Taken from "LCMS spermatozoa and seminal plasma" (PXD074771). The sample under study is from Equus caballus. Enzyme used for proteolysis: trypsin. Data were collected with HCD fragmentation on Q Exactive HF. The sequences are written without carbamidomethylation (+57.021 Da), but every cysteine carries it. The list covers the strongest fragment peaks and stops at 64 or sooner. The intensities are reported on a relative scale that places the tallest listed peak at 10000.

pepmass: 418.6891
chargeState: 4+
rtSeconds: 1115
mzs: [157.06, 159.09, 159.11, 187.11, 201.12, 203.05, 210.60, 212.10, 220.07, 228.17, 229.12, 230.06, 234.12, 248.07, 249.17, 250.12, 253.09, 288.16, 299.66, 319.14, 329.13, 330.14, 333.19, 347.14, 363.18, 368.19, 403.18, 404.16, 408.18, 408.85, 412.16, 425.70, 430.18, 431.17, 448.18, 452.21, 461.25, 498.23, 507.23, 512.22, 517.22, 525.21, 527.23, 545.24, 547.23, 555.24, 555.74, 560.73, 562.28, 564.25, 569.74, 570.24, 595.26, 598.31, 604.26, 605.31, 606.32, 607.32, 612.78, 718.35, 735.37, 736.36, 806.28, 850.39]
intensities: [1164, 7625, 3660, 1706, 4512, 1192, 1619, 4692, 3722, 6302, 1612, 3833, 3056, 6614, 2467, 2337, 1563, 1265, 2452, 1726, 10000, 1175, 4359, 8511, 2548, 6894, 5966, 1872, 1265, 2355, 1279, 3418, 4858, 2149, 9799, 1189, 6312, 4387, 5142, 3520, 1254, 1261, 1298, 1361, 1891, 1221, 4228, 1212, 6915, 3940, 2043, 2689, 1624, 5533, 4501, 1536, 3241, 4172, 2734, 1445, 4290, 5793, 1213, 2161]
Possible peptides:
- CSVTPNYDHHGAWK, very strong, 99%
Elemental formula: C73H102N22O22S
Precursor error: +0.8 ppm
Intensity explained: 68%
Cleavages seen: 10 of 13
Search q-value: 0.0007
Neutral mass: 1670.727 Da
Peak identities:
159.09 imm W
159.11 internal-SV-CO
187.11 internal-SV
201.12 internal-VT
212.10 internal-PN
220.07 a2
230.06 b2-H2O
248.07 b2
253.09 internal-DH
299.66 y5^2
319.14 a3
329.13 b3-H2O
333.19 y2
347.14 b3
368.19 y6^2
403.18 internal-HHGA
408.85 y10^3
425.70 y7^2
430.18 b4-H2O
448.18 b4
452.21 internal-HGAW
461.25 y4
498.23 y8-H2O^2
507.23 y8^2
527.23 b5-H2O
545.24 b5
555.24 y9-H2O^2
555.74 y9-NH3^2
564.25 y9^2
598.31 y5
604.26 y10-NH3^2
612.78 y10^2
718.35 y6-NH3
735.37 y6
850.39 y7